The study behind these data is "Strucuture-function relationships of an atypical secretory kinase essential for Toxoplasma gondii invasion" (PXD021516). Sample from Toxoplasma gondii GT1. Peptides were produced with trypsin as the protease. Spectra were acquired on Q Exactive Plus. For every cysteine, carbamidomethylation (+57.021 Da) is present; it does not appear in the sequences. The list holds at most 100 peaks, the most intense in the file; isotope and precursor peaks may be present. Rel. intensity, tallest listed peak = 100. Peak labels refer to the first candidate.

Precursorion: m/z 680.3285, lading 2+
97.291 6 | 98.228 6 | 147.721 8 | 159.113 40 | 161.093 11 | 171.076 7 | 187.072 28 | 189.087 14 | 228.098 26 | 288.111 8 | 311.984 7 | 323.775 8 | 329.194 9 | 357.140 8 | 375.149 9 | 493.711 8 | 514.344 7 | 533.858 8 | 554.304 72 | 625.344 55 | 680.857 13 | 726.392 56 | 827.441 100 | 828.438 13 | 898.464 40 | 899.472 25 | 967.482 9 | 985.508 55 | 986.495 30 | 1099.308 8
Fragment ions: {"329.194": "y3", "554.304": "y5", "625.344": "y6", "726.392": "y7", "827.441": "y8", "985.508": "y10", "189.087": "b2", "375.149": "b4", "171.076": "b2-H2O", "228.098": "b3-H2O", "357.140": "b4-H2O", "161.093": "a2", "187.072": "int GE", "828.438": "y8 M+1"}
Proposed peptide: STGESATTAPQGPR
Probability: 99%
Other candidates: n/a
Modifications: none
Elemental formula: C54H90N18O23
Calculated monoisotopic mass: 1358.6426 Da
Precursor error: -0.1 ppm
Explained intensity: 67%
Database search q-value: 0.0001
Species: Toxoplasma gondii
Observed mass: 1358.642 Da
Stretches of unproven order: S1-T2, G3-E4, S5-A6, P10-Q11, G12-R14